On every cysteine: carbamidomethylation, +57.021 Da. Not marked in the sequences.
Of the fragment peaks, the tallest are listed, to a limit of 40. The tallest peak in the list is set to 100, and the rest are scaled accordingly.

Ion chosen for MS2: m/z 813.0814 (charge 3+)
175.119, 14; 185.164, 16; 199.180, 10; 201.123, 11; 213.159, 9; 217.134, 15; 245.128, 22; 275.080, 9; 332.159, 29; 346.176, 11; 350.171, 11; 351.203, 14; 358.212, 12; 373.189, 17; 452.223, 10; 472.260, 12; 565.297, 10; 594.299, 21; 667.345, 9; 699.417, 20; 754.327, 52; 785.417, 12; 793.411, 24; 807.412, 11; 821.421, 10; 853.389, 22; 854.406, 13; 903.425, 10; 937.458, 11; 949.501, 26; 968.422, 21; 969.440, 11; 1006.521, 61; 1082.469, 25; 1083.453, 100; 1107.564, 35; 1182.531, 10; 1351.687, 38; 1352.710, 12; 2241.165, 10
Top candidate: IVCVIEAAETPFTGGVEVDVFGK
Assignment confidence: 0.99
Competing matches: none close
Modifications: only the fixed ones; Calculated monoisotopic mass: 2436.2247 Da; Error: -0.9 ppm; Matched intensity: 38%; Bond coverage: 11 of 22; Protein: Plexin-B2 (PLXNB2, O15031); Taxon: Homo sapiens; Order not fixed by the main ion series: I1-V2, I5-A7, A8-T10, P11-F12, G15-V16, E17-V18, D19-V20, F21-K23
Peak labels:
1006.521	y10
1351.687	y13
1107.564	y11
949.501	y9
793.411	y7
373.189	b3
185.164	a2
351.203	y3
472.260	b4
785.417	b7
346.176	internal-TPF
807.412	parent-NH3+++
565.297	y5
213.159	b2
667.345	y13-H2O++

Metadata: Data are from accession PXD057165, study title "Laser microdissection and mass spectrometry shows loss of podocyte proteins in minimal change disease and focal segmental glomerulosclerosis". Sampled organism(s): Homo sapiens. Conditions of this sample: material: kidney glomeruli (laser-microdissected, FFPE biopsy); clinical group: membranous nephropathy. Proteins were digested with trypsin. Note that the instrument was Q Exactive.